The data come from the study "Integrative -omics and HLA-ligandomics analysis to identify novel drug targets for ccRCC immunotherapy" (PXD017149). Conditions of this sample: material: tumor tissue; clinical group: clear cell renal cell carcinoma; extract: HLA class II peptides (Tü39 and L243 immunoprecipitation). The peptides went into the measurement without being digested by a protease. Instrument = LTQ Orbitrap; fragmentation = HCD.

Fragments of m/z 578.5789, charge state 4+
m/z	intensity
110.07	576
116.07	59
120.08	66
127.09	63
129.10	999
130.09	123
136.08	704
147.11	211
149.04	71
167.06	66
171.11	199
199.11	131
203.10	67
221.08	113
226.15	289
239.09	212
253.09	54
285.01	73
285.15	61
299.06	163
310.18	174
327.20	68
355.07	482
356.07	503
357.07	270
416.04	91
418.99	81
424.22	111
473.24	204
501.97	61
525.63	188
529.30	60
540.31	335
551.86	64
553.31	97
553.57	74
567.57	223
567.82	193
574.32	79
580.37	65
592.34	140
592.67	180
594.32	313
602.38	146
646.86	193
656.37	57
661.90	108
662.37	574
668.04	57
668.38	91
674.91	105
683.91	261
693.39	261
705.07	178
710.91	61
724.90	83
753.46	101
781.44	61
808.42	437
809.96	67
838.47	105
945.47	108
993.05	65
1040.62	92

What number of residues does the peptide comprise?
20 amino acid residues.

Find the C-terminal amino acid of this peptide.
K (lysine).

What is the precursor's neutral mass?
2310.286 Da = 4 × (m/z − 1.00728).

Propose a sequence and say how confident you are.
TPKPKRPAILTYHDVGLNYK (very strong)

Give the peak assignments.
* 110.07 = H immonium
* 129.10 = y1-H2O
* 130.09 = y1-NH3
* 136.08 = Y immonium
* 147.11 = y1
* 171.11 = a2
* 199.11 = b2
* 226.15 = internal PK
* 253.09 = internal HD
* 285.15 = internal GLN
* 310.18 = y2
* 327.20 = b3
* 424.22 = y3
* 473.24 = y8++
* 501.97 = b13+++
* 540.31 = b14+++
* 551.86 = b10++
* 553.31 = y19++++
* 553.57 = y19++++ M+1
* 574.32 = parent-NH3++++
* 592.34 = b16+++
* 592.67 = b16+++ M+1
* 594.32 = y5
* 602.38 = b11++
* 662.37 = y17+++
* 668.04 = b18+++
* 668.38 = b18+++ M+1
* 674.91 = b12-H2O++
* 683.91 = b12++
* 693.39 = y6
* 705.07 = y18+++
* 808.42 = y7
* 809.96 = b14++
* 945.47 = y8
* 993.05 = y17++